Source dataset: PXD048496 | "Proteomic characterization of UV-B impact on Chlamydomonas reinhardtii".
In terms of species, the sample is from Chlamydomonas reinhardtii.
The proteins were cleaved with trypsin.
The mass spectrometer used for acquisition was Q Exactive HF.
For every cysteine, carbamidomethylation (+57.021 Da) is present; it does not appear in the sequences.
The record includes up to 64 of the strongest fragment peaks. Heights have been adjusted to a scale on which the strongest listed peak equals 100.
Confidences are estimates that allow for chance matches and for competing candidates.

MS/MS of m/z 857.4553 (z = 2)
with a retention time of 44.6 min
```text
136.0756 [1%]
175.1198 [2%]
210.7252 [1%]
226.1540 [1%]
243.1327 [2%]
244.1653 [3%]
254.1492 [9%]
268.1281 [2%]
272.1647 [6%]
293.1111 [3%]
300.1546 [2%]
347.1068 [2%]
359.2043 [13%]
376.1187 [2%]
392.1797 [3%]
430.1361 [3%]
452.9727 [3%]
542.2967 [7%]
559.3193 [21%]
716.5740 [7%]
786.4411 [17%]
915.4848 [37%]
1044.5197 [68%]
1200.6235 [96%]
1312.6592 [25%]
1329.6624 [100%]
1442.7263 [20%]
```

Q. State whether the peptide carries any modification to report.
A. Yes - formylation on K6.

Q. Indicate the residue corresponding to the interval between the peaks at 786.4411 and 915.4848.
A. A gap of 129.0437 fits glutamate (E), residue mass 129.0426.

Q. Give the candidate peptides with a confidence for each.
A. GTLLEK[Formyl]EENITVSPR
Posterior probability: 90%

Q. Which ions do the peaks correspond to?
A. y_1+ 175.1198; int. LE 243.1327; a_3+ 244.1653; b_3-H2O+ 254.1492; b_3+ 272.1647; y_3+ 359.2043; y_5-NH3+ 542.2967; y_5+ 559.3193; y_7+ 786.4411; y_8+ 915.4848; y_9+ 1044.5197; y_10+ 1200.6235; y_11-NH3+ 1312.6592; y_11+ 1329.6624; b_13+ 1442.7263